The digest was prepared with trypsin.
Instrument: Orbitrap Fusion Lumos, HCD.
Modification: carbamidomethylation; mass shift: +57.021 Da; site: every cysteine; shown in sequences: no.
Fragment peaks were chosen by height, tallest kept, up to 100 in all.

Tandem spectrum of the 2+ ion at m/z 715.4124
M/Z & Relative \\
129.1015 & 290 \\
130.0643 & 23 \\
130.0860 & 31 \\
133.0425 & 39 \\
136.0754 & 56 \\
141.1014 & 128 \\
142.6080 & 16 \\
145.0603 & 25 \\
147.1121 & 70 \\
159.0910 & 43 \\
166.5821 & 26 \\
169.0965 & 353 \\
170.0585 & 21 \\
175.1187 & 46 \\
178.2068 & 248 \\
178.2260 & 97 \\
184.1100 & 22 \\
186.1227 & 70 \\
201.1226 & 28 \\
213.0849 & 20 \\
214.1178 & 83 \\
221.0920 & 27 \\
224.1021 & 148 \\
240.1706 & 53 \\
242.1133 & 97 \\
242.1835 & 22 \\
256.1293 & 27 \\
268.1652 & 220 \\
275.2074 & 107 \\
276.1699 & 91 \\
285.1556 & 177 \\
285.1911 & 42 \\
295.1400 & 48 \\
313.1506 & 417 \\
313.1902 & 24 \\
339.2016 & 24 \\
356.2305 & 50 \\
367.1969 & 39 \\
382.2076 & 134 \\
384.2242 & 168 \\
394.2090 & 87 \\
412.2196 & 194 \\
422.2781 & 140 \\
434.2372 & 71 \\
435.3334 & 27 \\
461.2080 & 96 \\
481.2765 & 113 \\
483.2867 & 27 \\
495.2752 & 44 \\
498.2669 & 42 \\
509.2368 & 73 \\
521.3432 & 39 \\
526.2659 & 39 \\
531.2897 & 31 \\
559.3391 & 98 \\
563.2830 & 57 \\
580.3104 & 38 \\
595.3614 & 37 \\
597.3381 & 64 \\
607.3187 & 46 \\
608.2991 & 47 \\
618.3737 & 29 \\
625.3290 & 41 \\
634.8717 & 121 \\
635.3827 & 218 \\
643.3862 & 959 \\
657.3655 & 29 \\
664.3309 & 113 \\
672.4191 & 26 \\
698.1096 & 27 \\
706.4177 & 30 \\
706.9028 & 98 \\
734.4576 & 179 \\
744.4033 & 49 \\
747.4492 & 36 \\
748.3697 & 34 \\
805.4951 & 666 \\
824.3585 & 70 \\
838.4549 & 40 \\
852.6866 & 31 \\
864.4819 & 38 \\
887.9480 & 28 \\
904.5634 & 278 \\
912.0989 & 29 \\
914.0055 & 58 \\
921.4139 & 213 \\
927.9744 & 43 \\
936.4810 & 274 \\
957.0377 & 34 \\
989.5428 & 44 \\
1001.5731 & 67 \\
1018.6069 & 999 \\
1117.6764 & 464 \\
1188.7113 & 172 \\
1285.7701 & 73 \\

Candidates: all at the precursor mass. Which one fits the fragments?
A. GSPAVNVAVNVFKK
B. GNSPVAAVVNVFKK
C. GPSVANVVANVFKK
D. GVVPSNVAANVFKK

A, that is, GSPAVNVAVNVFKK.

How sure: 0.99
Annotated peaks: 147.1121 is y1 | 275.2074 is y2 | 422.2781 is y3 | 521.3432 is y4 | 635.3827 is y5 | 734.4576 is y6 | 805.4951 is y7 | 904.5634 is y8 | 1018.6069 is y9 | 1117.6764 is y10 | 559.3391 is y10^2 | 1188.7113 is y11 | 1285.7701 is y12 | 643.3862 is y12^2 | 145.0603 is b2 | 242.1133 is b3 | 313.1506 is b4 | 412.2196 is b5 | 526.2659 is b6 | 625.3290 is b7 | 129.1015 is y1-H2O | 130.0860 is y1-NH3 | 1001.5731 is y9-NH3 | 634.8717 is y12-NH3^2 | 224.1021 is b3-H2O | 295.1400 is b4-H2O | 394.2090 is b5-H2O | 509.2368 is b6-NH3 | 607.3187 is b7-H2O | 608.2991 is b7-NH3 | 214.1178 is a3 | 285.1556 is a4 | 384.2242 is a5 | 498.2669 is a6 | 597.3381 is a7 | 706.4177 is p-H2O^2 | 706.9028 is p-NH3^2 | 141.1014 is PA-CO internal | 169.0965 is PA internal | 256.1293 is SPA internal | 268.1652 is PAV internal | 276.1699 is FK internal | 313.1902 is VNV internal | 382.2076 is PAVN internal | 481.2765 is PAVNV internal
Further peaks fit a co-eluting peptide: LKNKLNYDPTIRPICLPCTEGTTR, 4+, precursor 715.88. Ions: 175.1187 is y1 | 356.2305 is b3 | 434.2372 is y4 | 563.2830 is y5 | 664.3309 is y6 | 824.3585 is y7 | 921.4139 is y8 | 989.5428 is b8